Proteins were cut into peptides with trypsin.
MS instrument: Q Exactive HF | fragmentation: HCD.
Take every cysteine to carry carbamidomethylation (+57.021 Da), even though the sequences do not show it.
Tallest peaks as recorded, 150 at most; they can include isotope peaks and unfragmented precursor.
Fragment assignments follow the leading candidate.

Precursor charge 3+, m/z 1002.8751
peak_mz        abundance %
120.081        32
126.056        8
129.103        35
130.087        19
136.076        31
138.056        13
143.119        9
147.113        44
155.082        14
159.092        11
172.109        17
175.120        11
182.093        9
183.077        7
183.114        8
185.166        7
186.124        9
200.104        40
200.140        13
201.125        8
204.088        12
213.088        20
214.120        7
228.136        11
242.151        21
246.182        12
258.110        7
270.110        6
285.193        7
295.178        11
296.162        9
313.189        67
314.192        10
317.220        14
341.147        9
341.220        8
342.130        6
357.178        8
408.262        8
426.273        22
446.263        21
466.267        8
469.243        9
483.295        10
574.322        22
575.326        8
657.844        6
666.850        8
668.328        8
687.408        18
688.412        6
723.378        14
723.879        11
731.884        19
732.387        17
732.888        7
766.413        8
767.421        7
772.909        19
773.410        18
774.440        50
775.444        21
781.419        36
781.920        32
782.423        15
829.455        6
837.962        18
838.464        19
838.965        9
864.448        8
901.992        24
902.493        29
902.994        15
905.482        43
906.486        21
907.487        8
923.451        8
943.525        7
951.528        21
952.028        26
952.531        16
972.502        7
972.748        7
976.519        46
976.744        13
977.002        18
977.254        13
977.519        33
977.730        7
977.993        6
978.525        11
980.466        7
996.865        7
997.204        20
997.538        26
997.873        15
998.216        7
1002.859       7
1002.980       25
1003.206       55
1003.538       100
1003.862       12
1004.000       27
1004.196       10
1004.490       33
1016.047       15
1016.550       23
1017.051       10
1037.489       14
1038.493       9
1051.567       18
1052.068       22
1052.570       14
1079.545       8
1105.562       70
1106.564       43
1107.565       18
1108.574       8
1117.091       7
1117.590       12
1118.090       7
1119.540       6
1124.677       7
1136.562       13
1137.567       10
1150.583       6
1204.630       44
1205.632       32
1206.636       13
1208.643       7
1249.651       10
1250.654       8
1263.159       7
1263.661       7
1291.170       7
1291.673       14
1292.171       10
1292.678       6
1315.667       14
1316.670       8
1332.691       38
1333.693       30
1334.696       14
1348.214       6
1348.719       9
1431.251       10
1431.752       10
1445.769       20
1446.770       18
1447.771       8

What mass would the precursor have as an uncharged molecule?
Result 3005.603 Da; calc: (m/z − 1.00728) × 3.

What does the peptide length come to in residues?
Residues: 28.

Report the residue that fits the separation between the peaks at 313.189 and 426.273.
The two peaks differ by 113.084; this matches leucine or isoleucine (L/I), residue mass 113.084.

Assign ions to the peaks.
147.11: y1 +K | 246.18: y2 +V | 317.22: y3 +A | 446.26: y4 +E | 574.32: y5 +Q | 687.41: y6 +L | 774.44: y7 +S | 905.48: y8 +M | 976.52: y9 +A | 1105.56: y10 +E | 1204.63: y11 +V | 1332.69: y12 +Q | 666.85: y12^2 | 1445.77: y13 +I | 1291.17: y24^2 | 200.10: b2 +QA | 313.19: b3 +L | 426.27: b4 +L | 483.30: b5 +G | 766.41: b8 +PDA | 731.88: b14^2 | 781.42: b15^2 +V | 837.96: b16^2 +I | 901.99: b17^2 +Q | 951.53: b18^2 +V | 1016.05: b19^2 +E | 1051.57: b20^2 +A | 1117.09: b21^2 +M | 129.10: y1-H2O | 130.09: y1-NH3 | 1315.67: y12-NH3 | 657.84: y12-H2O^2 | 1431.25: y27-NH3^2 | 182.09: b2-H2O | 183.08: b2-NH3 | 295.18: b3-H2O | 296.16: b3-NH3 | 408.26: b4-H2O | 466.27: b5-NH3 | 772.91: b15-NH3^2 | 829.46: b16-NH3^2 | 172.11: a2 | 285.19: a3 | 996.87: precursor-H2O^3 | 997.20: precursor-NH3^3 | 155.08: int GP | 183.11: int SL-H2O | 186.12: int NV-CO | 200.14: int AK | 201.13: int SL | 213.09: int PD | 214.12: int NV | 228.14: int LN | 242.15: int IQ | 258.11: int QE | 270.11: int GPD | 341.15: int GPDA | 341.22: int VIQ | 342.13: int PDE | 357.18: int ELN | 668.33: int PDELNV | 314.19: b3 isotope | 575.33: y5 isotope | 688.41: y6 isotope | 732.39: b14^2 isotope | 732.89: b14^2 2nd isotope | 767.42: b8 isotope | 773.41: b15-NH3^2 isotope | 775.44: y7 isotope | 781.92: b15^2 isotope | 782.42: b15^2 2nd isotope | 838.46: b16^2 isotope | 838.97: b16^2 2nd isotope | 902.49: b17^2 isotope | 902.99: b17^2 2nd isotope | 906.49: y8 isotope | 907.49: y8 2nd isotope | 952.03: b18^2 isotope | 952.53: b18^2 2nd isotope | 997.54: precursor-NH3^3 isotope | 997.87: precursor-NH3^3 2nd isotope | 998.22: precursor-NH3^3 3rd isotope | 1016.55: b19^2 isotope | 1017.05: b19^2 2nd isotope | 1052.07: b20^2 isotope | 1052.57: b20^2 2nd isotope | 1106.56: y10 isotope | 1107.57: y10 2nd isotope | 1108.57: y10 3rd isotope | 1117.59: b21^2 isotope | 1118.09: b21^2 2nd isotope | 1205.63: y11 isotope | 1206.64: y11 2nd isotope | 1291.67: y24^2 isotope | 1292.17: y24^2 2nd isotope | 1292.68: y24^2 3rd isotope | 1316.67: y12-NH3 isotope | 1333.69: y12 isotope | 1334.70: y12 2nd isotope | 1431.75: y27-NH3^2 isotope | 1446.77: y13 isotope | 1447.77: y13 2nd isotope

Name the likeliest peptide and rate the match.
QALLGPDAKPDELNVIQVEAMSLQEAVK, high

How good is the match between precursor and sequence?
Referenced to the computed m/z of 1002.8654, the error is +9.7 ppm.